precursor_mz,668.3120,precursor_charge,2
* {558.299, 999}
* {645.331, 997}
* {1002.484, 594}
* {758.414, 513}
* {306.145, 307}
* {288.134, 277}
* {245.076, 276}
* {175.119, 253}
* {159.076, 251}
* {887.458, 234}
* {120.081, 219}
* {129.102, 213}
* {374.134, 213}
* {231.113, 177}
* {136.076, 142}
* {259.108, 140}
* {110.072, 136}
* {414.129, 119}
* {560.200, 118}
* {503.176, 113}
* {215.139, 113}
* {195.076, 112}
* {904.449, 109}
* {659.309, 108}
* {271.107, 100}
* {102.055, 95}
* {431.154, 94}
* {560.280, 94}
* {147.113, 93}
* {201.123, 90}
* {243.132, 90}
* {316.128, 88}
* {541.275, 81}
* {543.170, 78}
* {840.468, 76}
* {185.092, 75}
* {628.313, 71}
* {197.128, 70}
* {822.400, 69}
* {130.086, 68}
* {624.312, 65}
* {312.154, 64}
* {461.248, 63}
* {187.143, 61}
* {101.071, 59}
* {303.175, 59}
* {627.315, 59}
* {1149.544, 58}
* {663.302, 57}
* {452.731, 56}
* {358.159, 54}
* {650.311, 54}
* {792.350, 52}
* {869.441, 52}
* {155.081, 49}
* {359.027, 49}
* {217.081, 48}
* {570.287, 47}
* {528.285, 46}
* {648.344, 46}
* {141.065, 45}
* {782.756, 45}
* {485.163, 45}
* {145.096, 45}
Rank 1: E(+57.02)FDELSPSAQR
Certainty: 0.55
Not ruled out: (+57.02)-EFDELSPSAQR - 0.30
Positional isomers that this scan does not fully resolve.
Species: Mus musculus | Measured neutral mass: 1334.609 Da
Peak assignments, taking the likeliest candidate: 101.07: immonium Q, 102.06: immonium E, 120.08: immonium F, 159.08: a1, 175.12: y1, 185.09: SP internal, 201.12: LS internal, 215.14: EL-CO internal, 217.08: DE-CO internal, 243.13: EL internal, 245.08: DE internal, 303.18: y2, 306.15: a2, 316.13: b2-H2O, 358.16: DEL internal, 431.15: b3-H2O, 461.25: y4, 541.28: y5-NH3, 558.30: y5, 560.20: b4-H2O, 627.32: y6-H2O, 645.33: y6, 659.31: prec-H2O²⁺, 758.41: y7, 869.44: y8-H2O, 887.46: y8, 1002.48: y9, 1149.54: y10

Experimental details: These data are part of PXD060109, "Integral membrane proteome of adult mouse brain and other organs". The specimen is from Mus musculus. Sample details: genotype: wild type; material: bladder; extract: integral membrane fraction (carbonate-extracted); time: adult. Cleaved with trypsin.